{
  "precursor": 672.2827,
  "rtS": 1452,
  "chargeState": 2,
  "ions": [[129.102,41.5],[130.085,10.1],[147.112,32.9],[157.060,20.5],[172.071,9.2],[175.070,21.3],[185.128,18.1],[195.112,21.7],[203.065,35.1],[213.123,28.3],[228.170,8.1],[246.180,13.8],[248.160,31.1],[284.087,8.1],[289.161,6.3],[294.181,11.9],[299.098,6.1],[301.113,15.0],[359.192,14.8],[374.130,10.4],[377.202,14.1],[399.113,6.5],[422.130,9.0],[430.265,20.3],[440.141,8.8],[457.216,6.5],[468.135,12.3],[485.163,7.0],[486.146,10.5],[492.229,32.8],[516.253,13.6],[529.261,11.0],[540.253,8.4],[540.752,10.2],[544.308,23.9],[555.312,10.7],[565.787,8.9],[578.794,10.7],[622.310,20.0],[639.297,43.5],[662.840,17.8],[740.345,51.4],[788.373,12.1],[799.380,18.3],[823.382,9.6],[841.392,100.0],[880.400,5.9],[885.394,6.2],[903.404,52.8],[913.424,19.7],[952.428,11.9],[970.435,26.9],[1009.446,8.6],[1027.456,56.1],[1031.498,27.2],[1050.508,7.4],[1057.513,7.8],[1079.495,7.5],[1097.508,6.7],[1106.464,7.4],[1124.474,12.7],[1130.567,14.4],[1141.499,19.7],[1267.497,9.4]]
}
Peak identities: y1 (147.11); y2 (248.16); y3 (377.20); y4 (492.23); y5 (639.30); y6 (740.35); y7 (841.39); y8 (970.44); y9 (1027.46); y10 (1141.50); b2 (203.07); b4 (374.13); y1-H2O (129.10); y1-NH3 (130.09); y3-H2O (359.19); y7-H2O (823.38); y8-H2O (952.43); y9-H2O (1009.45); y10-NH3 (1124.47); b3-H2O (299.10); b5-H2O (485.16); b5-NH3 (486.15); a2 (175.07); int(NG) (172.07); int(NGE) (301.11)
Top candidate: SDNGETTFDETK [confident, 99%]
Modified residues: none
Formula: C54H82N14O26
Calculated mass: 1342.5525 Da
Error: -1.2 ppm
Explained intensity: 54%
Observed mass: 1342.551 Da
Order not fixed by the main ion series: S1-D2

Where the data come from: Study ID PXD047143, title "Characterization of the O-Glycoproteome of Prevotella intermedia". Organism(s): Prevotella intermedia ATCC 25611 = DSM 20706. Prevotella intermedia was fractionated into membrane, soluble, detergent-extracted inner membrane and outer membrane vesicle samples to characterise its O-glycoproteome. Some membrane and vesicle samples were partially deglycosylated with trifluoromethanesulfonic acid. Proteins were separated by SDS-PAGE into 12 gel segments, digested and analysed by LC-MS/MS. The sample: strain: ATCC 25611. Proteolysis: trypsin. Mass spectrometer used: Orbitrap Fusion Lumos.